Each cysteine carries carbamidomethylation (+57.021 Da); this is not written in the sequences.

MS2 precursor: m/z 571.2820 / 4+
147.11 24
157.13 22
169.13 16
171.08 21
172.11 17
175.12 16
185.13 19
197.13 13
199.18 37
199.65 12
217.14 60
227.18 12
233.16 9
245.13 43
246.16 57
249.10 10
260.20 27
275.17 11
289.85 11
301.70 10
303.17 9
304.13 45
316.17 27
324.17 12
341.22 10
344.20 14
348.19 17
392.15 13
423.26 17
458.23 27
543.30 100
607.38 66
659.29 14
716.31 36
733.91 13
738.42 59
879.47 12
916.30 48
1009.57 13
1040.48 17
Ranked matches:
1. ELRTECNHYNNIMALYLK (prob. 90%)
PTMs: only the fixed ones
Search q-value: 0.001
Protein: DNA damage-binding protein 1 (DDB1, A1A4K3)
Residues: 898-915
Organism: Bos taurus
Measured neutral mass: 2281.099 Da
Order not shown by the fragments: E1-N10, A14-L15
Peak labels: 147.11 y1 | 260.20 y2 | 316.17 int(IMA) | 348.19 int(ALY) | 392.15 int(YNN) | 423.26 y3 | 607.38 y5 | 659.29 b10^2 | 716.31 b11^2 | 738.42 y6

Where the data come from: Sample origin: Bos taurus. Sample details: material: anterior pituitary; time: 21 weeks of age. Proteolysis: trypsin. Instrument and fragmentation method: Q Exactive HF, HCD.